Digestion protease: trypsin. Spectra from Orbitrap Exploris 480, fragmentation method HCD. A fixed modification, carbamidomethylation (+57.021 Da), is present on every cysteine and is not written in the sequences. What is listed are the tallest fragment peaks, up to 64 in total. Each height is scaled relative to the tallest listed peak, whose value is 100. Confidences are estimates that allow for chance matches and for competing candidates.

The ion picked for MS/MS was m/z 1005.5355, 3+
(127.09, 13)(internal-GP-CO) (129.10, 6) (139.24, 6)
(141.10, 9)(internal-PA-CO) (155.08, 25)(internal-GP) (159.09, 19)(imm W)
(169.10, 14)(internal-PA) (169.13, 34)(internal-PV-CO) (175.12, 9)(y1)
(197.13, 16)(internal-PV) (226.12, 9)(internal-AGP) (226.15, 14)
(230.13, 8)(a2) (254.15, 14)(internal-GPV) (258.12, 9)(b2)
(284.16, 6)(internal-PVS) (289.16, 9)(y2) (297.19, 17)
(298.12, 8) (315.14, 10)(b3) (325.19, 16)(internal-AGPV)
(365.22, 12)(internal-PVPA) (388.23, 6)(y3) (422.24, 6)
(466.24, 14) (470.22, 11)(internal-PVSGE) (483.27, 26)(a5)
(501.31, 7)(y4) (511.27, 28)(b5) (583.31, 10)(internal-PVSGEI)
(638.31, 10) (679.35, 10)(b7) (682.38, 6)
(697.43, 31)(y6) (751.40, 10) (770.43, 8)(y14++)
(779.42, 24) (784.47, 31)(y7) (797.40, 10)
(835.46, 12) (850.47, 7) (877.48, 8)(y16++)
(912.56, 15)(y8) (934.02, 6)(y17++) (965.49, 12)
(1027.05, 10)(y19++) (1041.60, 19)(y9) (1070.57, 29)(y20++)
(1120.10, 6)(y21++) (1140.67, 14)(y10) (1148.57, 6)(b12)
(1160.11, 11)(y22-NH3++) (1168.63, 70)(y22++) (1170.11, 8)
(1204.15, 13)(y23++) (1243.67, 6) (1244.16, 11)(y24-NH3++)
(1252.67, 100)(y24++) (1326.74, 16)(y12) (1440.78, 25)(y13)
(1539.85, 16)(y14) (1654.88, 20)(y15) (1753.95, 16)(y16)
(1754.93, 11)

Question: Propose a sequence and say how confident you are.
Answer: WAGPVPAPVSGEIVDVNGEVEKSPVLVNR
Match confidence: very strong

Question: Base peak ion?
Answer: mz=1252.67; ion=y24++; description=the last 24 residues (PAPVSGEIVDVNGEVEKSPVLVNR), charge 2+

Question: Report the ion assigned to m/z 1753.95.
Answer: Ion: y16. m/z: 1753.95. Corresponds to the last 16 residues (VDVNGEVEKSPVLVNR), charge 1+.